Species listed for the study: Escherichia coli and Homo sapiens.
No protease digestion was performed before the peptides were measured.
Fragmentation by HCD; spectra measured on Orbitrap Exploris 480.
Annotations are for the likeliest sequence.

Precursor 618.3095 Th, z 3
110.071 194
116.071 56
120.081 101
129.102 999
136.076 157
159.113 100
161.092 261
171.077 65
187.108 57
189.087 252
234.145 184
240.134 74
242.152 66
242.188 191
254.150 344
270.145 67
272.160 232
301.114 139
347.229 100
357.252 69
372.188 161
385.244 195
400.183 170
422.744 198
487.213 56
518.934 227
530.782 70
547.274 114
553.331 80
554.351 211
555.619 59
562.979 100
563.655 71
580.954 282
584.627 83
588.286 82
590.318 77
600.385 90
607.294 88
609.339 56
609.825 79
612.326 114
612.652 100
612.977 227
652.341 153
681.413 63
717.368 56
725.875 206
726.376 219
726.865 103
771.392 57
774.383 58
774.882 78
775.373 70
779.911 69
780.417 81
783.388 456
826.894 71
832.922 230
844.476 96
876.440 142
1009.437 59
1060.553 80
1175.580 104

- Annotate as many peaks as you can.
  681.413: y5, 844.476: y6 +Y, 422.744: y6++, 1060.553: y8 +TD, 530.782: y8++, 1175.580: y9 +D, 652.341: y10++ +K, 725.875: y11++ +F, 783.388: y12++ +D, 832.922: y13++ +V, 555.619: y13+++, 876.440: y14++ +S, 584.627: y14+++, 189.087: b2 +TS, 242.152: y2-H2O, 717.368: y11-NH3++, 774.383: y12-H2O++, 774.882: y12-NH3++, 171.077: b2-H2O, 270.145: b3-H2O, 161.092: a2, 110.071: imm. H, 120.081: imm. F, 136.076: imm. Y, 726.376: y11++ iso1

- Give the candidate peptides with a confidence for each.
    TSVDFKDTDYKRHQL 0.99